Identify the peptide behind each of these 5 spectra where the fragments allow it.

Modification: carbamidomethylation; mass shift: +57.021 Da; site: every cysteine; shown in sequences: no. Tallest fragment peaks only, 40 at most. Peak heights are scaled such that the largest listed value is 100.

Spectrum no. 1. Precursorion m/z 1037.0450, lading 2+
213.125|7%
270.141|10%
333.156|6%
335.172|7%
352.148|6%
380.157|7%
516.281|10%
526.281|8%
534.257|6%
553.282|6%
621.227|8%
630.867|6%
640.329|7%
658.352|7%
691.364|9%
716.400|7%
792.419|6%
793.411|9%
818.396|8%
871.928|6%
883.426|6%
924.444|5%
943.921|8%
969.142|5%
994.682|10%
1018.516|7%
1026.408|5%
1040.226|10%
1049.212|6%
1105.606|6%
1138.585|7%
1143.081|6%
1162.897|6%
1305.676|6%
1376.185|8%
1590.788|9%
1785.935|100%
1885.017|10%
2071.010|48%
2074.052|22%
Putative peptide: TSVPVSSYFSLLTSEQVTK
Assignment confidence: high, 90%
Molecular formula: C93H149N21O32; Backbone bonds with an ion: 6 of 18; Protein's organism: Mus musculus
What each peak is:
213.125|7% (?)
270.141|10% (b3-H2O)
333.156|6% (?)
335.172|7% (?)
352.148|6% (?)
380.157|7% (?)
516.281|10% (?)
526.281|8% (?)
534.257|6% (int PVSSY)
553.282|6% (?)
621.227|8% (?)
630.867|6% (?)
640.329|7% (b7-H2O)
658.352|7% (b7)
691.364|9% (y6)
716.400|7% (?)
792.419|6% (y7)
793.411|9% (?)
818.396|8% (?)
871.928|6% (?)
883.426|6% (?)
924.444|5% (?)
943.921|8% (?)
969.142|5% (?)
994.682|10% (?)
1018.516|7% (?)
1026.408|5% (?)
1040.226|10% (?)
1049.212|6% (?)
1105.606|6% (y10)
1138.585|7% (?)
1143.081|6% (?)
1162.897|6% (?)
1305.676|6% (?)
1376.185|8% (?)
1590.788|9% (?)
1785.935|100% (y16)
1885.017|10% (y17)
2071.010|48% (?)
2074.052|22% (?)

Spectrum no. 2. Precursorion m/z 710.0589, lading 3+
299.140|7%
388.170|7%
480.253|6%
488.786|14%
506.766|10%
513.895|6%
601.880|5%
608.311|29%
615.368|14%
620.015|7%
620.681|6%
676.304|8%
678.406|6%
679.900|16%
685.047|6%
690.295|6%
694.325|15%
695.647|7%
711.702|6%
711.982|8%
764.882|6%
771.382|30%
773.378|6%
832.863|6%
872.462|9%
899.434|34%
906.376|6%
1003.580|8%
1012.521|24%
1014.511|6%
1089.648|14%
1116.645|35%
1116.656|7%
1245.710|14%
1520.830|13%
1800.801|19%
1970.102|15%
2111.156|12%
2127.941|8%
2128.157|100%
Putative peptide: SALHAKPQGLILQYGTAGFR
Assignment confidence: high, 90%
Molecular formula: C97H154N28O26; Backbone bonds with an ion: 7 of 19; Protein's organism: Mus musculus
What each peak is:
299.140|7% (?)
388.170|7% (?)
480.253|6% (b5)
488.786|14% (?)
506.766|10% (y9++)
513.895|6% (?)
601.880|5% (?)
608.311|29% (y6)
615.368|14% (b12++)
620.015|7% (?)
620.681|6% (?)
676.304|8% (?)
678.406|6% (?)
679.900|16% (?)
685.047|6% (?)
690.295|6% (?)
694.325|15% (?)
695.647|7% (?)
711.702|6% (?)
711.982|8% (?)
764.882|6% (?)
771.382|30% (y7)
773.378|6% (?)
832.863|6% (?)
872.462|9% (b9-H2O)
899.434|34% (y8)
906.376|6% (?)
1003.580|8% (b10)
1012.521|24% (y9)
1014.511|6% (?)
1089.648|14% (?)
1116.645|35% (?)
1116.656|7% (b11)
1245.710|14% (?)
1520.830|13% (b14)
1800.801|19% (?)
1970.102|15% (y18)
2111.156|12% (?)
2127.941|8% (?)
2128.157|100% (prec)

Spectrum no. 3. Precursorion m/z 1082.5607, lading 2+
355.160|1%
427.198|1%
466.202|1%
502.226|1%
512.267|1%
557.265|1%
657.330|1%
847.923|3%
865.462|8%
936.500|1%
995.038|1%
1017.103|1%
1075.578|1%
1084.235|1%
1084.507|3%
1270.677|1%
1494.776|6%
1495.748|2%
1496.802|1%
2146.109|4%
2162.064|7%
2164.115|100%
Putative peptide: INLEAEPQEFKPIGTAHNR
Assignment confidence: low, 60%
What each peak is:
355.160|1% (?)
427.198|1% (?)
466.202|1% (?)
502.226|1% (?)
512.267|1% (?)
557.265|1% (?)
657.330|1% (?)
847.923|3% (y15++)
865.462|8% (y8)
936.500|1% (?)
995.038|1% (?)
1017.103|1% (?)
1075.578|1% (?)
1084.235|1% (?)
1084.507|3% (?)
1270.677|1% (?)
1494.776|6% (y13)
1495.748|2% (?)
1496.802|1% (?)
2146.109|4% (?)
2162.064|7% (?)
2164.115|100% (prec)

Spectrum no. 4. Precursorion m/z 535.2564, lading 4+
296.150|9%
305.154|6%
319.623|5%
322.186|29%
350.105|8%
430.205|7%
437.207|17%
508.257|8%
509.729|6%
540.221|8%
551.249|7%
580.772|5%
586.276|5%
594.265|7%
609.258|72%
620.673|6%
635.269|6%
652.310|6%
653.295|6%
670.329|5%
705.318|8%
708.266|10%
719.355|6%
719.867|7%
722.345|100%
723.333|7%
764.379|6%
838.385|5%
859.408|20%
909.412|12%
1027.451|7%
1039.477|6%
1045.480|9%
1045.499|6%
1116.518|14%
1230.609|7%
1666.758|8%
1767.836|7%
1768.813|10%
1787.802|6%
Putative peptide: ALWTNDHALAWHLGDDFR
Assignment confidence: very high, 99%
Molecular formula: C98H136N28O27; Backbone bonds with an ion: 12 of 17; Protein's organism: Mus musculus
What each peak is:
296.150|9% (?)
305.154|6% (?)
319.623|5% (?)
322.186|29% (y2)
350.105|8% (?)
430.205|7% (y7++)
437.207|17% (y3)
508.257|8% (?)
509.729|6% (?)
540.221|8% (?)
551.249|7% (?)
580.772|5% (?)
586.276|5% (?)
594.265|7% (?)
609.258|72% (y5)
620.673|6% (?)
635.269|6% (?)
652.310|6% (?)
653.295|6% (?)
670.329|5% (?)
705.318|8% (y6-NH3)
708.266|10% (?)
719.355|6% (y12++)
719.867|7% (?)
722.345|100% (y6)
723.333|7% (?)
764.379|6% (?)
838.385|5% (b7)
859.408|20% (y7)
909.412|12% (b8)
1027.451|7% (?)
1039.477|6% (?)
1045.480|9% (y8)
1045.499|6% (?)
1116.518|14% (y9)
1230.609|7% (?)
1666.758|8% (y14)
1767.836|7% (y15)
1768.813|10% (?)
1787.802|6% (?)

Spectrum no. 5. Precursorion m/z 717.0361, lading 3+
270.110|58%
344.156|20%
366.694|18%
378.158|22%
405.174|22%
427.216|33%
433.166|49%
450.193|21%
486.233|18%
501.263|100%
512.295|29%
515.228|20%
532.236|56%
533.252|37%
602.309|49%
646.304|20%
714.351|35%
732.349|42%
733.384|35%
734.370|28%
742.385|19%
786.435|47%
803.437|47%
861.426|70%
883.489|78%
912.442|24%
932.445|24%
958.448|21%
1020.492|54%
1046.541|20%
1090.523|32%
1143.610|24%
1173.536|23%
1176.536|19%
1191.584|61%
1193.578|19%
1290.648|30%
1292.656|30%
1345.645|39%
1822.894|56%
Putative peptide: LLTPGDYVVTASAEGYHTVR
Assignment confidence: high, 90%
Molecular formula: C96H149N25O31; Backbone bonds with an ion: 6 of 19; Protein's organism: Mus musculus
What each peak is:
270.110|58% (?)
344.156|20% (?)
366.694|18% (y6++)
378.158|22% (?)
405.174|22% (?)
427.216|33% (?)
433.166|49% (?)
450.193|21% (?)
486.233|18% (?)
501.263|100% (?)
512.295|29% (y4)
515.228|20% (?)
532.236|56% (?)
533.252|37% (?)
602.309|49% (?)
646.304|20% (?)
714.351|35% (?)
732.349|42% (?)
733.384|35% (?)
734.370|28% (?)
742.385|19% (b7-H2O)
786.435|47% (?)
803.437|47% (?)
861.426|70% (y7)
883.489|78% (?)
912.442|24% (?)
932.445|24% (?)
958.448|21% (?)
1020.492|54% (?)
1046.541|20% (?)
1090.523|32% (y10)
1143.610|24% (?)
1173.536|23% (?)
1176.536|19% (?)
1191.584|61% (y11)
1193.578|19% (?)
1290.648|30% (y12)
1292.656|30% (?)
1345.645|39% (?)
1822.894|56% (?)

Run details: Sampled organism(s): Mus musculus. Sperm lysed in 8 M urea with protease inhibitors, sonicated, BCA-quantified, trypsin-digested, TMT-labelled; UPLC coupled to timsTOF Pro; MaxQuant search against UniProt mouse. enzyme=trypsin. Mass spectrometer used: timsTOF Pro. The software merged each recognised isotope cluster into one peak at charge 1.